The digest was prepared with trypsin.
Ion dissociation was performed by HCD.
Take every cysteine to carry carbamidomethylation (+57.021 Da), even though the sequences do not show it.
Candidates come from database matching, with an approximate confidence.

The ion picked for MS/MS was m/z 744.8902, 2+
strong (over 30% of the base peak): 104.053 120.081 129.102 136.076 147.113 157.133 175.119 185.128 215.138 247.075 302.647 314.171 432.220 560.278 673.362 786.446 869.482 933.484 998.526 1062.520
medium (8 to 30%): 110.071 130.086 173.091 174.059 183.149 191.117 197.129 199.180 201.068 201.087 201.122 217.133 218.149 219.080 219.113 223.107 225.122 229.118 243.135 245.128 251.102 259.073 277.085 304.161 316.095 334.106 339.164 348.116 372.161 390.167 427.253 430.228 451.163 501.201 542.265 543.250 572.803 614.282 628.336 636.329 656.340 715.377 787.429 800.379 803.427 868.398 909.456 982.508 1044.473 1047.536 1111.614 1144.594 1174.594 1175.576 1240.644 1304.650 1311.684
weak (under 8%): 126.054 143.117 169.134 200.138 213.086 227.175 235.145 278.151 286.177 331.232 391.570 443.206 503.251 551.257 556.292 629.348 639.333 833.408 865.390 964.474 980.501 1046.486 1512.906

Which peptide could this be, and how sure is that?
#1 IAELEM(+15.99)LLQQER | high

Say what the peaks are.
175.119 y1; 304.161 y2; 432.220 y3; 560.278 y4; 673.362 y5; 786.446 y6; 933.484 y7; 1062.520 y8; 1304.650 y10; 185.128 b2; 314.171 b3; 427.253 b4; 556.292 b5; 542.265 y4-H2O; 543.250 y4-NH3; 656.340 y5-NH3; 869.482 y7-CH4SO; 998.526 y8-CH4SO; 1111.614 y9-CH4SO; 1240.644 y10-CH4SO; 1311.684 y11-CH4SO; 639.333 b6-CH4SO; 157.133 a2; 286.177 a3; 372.161 int. LEM(+15.99)-H2O; 390.167 int. LEM(+15.99); 503.251 int. LEM(+15.99)L; 104.053 imm. M